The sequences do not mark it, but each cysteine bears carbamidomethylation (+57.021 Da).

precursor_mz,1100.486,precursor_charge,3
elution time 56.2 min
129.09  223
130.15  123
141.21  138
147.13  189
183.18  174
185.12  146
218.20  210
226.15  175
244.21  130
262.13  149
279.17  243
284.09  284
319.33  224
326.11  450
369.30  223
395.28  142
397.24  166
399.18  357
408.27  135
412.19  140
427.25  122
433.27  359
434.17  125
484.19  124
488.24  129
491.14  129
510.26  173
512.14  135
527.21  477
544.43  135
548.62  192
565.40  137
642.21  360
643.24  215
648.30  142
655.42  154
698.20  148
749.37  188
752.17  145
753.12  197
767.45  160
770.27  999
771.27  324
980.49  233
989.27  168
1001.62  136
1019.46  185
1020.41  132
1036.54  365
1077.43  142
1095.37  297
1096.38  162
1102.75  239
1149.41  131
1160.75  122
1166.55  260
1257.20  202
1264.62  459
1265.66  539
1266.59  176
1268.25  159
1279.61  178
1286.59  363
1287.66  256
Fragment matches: -
Peptide: no reliable match

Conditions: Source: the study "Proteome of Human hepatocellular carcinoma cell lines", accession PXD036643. Sample source (organism): Homo sapiens. Sample conditions: run type: fraction series; strain: HCCLM3; material: cultured cells; health: hepatocellular carcinoma; medium: DMEM with 10% fetal bovine serum; extract: whole-cell lysate tryptic peptides, high-pH reversed-phase fractionated; fraction: 1. Proteolysis was carried out with trypsin. Spectra were recorded on Q Exactive HF using HCD fragmentation. Expect fragment mass errors of up to 0.5 m/z.